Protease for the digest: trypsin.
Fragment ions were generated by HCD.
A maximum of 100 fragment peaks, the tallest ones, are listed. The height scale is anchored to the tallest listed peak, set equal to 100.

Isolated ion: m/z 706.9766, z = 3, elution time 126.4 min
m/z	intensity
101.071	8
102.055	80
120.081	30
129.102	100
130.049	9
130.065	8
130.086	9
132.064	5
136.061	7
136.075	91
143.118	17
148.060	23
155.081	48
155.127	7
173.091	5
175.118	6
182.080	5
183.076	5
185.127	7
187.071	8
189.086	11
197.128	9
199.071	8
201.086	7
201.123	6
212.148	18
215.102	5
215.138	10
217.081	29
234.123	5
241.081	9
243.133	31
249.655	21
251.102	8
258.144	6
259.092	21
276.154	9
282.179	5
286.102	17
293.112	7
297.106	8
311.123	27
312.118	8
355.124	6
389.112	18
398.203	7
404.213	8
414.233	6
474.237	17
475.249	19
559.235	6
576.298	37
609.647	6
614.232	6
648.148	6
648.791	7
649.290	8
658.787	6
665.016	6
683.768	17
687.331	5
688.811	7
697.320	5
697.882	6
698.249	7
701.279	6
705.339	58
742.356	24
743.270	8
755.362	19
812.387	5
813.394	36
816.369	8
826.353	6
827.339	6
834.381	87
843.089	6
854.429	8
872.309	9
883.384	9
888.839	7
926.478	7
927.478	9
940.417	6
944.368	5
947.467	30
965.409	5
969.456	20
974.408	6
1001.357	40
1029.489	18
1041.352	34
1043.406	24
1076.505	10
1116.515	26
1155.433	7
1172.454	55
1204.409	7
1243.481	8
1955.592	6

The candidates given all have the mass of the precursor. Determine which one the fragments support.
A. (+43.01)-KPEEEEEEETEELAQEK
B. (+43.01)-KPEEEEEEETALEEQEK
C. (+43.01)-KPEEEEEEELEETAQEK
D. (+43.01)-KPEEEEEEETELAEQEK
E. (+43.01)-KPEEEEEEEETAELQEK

The peptide is (+43.01)-KPEEEEEEELEETAQEK (C). Matched b and y ions by option: 10 for A, 9 for B, 13 for C, 9 for D and 9 for E.

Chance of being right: 0.99
Annotation: 129.102 y_1-H2O | 834.381 y_7 | 102.055 immonium E | 705.339 y_6 | 1172.454 b_9 | 576.298 y_5 | 947.467 y_8 | 1043.406 b_8 | 475.249 y_4 | 474.237 y_8^2 | 1076.505 y_9 | 130.086 y_1-NH3 | 276.154 y_2 | 743.270 PEEEEE internal | 816.369 y_7-H2O | 101.071 immonium Q | 404.213 y_3 | 1155.433 b_9-NH3 | 398.203 b_3 | 974.408 y_16^2 | 258.144 y_2-H2O | 658.787 y_11-H2O^2 | 614.232 PEEEE internal | 965.409 y_16-H2O^2 | 687.331 y_6-H2O